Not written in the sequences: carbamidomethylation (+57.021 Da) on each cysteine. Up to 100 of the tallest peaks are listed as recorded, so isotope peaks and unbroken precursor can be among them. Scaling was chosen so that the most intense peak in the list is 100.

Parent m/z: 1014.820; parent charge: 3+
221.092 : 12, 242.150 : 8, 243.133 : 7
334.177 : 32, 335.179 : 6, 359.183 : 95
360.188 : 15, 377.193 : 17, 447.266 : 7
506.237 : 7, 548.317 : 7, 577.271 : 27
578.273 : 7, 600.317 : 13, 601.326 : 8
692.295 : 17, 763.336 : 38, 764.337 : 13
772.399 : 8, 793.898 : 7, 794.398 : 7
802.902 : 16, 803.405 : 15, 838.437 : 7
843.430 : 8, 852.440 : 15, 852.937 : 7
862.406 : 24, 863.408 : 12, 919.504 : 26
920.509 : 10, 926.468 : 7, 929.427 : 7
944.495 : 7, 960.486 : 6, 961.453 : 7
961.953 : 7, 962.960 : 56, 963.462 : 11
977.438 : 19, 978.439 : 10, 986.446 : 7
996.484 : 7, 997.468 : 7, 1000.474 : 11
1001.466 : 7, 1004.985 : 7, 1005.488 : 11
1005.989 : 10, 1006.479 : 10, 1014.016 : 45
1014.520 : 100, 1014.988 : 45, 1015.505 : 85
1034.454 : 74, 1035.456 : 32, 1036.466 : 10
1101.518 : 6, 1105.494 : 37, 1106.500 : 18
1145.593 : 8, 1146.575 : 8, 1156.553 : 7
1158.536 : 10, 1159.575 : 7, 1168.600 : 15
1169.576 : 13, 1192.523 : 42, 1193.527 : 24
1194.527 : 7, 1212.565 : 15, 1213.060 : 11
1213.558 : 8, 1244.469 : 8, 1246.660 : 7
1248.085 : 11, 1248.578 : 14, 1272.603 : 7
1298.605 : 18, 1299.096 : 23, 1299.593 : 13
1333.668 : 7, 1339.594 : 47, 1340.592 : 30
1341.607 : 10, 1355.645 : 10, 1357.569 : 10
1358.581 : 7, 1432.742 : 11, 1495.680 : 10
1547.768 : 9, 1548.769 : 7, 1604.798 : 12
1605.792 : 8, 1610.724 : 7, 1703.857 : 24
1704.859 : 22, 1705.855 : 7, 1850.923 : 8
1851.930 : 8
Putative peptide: GYLLTASGRPETSVDGVFSAGDVADAEW[Oxidation]R - leaning, 75%; alternatively none of these - doubtful, 25%
Annotation: 377.193 is y2+, 506.237 is y3+, 577.271 is y4+, 692.295 is y5+, 763.336 is y6+, 862.406 is y7+, 977.438 is y8+, 1034.454 is y9+, 1105.494 is y10+, 1192.523 is y11+, 1339.594 is y12+, 1495.680 is y14+, 1610.724 is y15+, 1212.565 is y23++, 1248.085 is y24++, 1298.605 is y25++, 221.092 is b2+, 334.177 is b3+, 447.266 is b4+, 548.317 is b5+, 919.504 is b9+, 1145.593 is b11+, 1246.660 is b12+, 1333.668 is b13+, 1432.742 is b14+, 1547.768 is b15+, 1604.798 is b16+, 802.902 is b16++, 1703.857 is b17+, 852.440 is b17++, 1850.923 is b18+, 1004.985 is b20++, 359.183 is y2-H2O+, 793.898 is b16-H2O++, 843.430 is b17-H2O++, 960.486 is b19-H2O++, 996.484 is b20-NH3++, 335.179 is b3+ iso1, 360.188 is y2-H2O+ iso1, 578.273 is y4+ iso1, 764.337 is y6+ iso1, 794.398 is b16-H2O++ iso1, 803.405 is b16++ iso1, 852.937 is b17++ iso1, 863.408 is y7+ iso1, 920.509 is b9+ iso1, 978.439 is y8+ iso1, 1005.488 is b20++ iso1, 1005.989 is b20++ iso2, 1035.456 is y9+ iso1, 1036.466 is y9+ iso2, 1106.500 is y10+ iso1, 1193.527 is y11+ iso1, 1194.527 is y11+ iso2, 1213.060 is y23++ iso1, 1213.558 is y23++ iso2, 1248.578 is y24++ iso1, 1299.096 is y25++ iso1, 1299.593 is y25++ iso2, 1340.592 is y12+ iso1, 1341.607 is y12+ iso2, 1548.769 is b15+ iso1, 1605.792 is b16+ iso1, 1704.859 is b17+ iso1, 1705.855 is b17+ iso2, 1851.930 is b18+ iso1

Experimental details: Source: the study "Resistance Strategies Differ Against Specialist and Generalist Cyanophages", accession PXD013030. The sample: organism: Synechococcus; treatment: cyanophage infection. Digest: trypsin. Setup: Q Exactive, HCD.